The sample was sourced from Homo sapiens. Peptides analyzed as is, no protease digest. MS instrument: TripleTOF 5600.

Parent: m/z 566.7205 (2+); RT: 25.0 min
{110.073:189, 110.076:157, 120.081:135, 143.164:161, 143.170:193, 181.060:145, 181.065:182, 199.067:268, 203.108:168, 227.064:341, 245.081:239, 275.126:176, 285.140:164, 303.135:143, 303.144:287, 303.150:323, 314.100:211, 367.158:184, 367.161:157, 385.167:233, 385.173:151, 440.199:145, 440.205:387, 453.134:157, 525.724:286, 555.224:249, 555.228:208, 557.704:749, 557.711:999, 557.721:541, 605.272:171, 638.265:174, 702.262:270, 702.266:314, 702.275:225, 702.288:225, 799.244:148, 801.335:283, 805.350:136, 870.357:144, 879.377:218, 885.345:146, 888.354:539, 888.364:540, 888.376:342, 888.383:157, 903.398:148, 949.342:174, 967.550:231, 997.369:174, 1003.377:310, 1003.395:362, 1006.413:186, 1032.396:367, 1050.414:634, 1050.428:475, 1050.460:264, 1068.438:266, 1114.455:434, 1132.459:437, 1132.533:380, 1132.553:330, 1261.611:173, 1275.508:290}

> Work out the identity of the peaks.
  110.07 immonium H
  120.08 immonium F
  227.06 b2-18
  245.08 b2
  303.14 y2
  314.10 b3-18
  440.21 y3
  555.23 y4
  557.72 p-18^2+
  638.27 y5-64
  702.27 y5
  801.34 y6
  870.36 y7-18
  888.36 y7
  949.34 b8-18
  1003.40 y8

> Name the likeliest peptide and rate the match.
EDSVM[Oxidation]DHHF
Assignment confidence: high, 99%
Other possibilities: nothing close

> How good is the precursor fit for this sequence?
The m/z should be 566.7218 in theory, so the error is -2.4 ppm.

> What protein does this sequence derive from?
SERPINE1 mRNA-binding protein 1 (SERBP1, Q8NC51), residues 336 to 344.

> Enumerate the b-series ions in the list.
b2.

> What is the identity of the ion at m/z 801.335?
Identity of m/z 801.335: y6 - the last 6 residues (VMDHHF), charge 1+.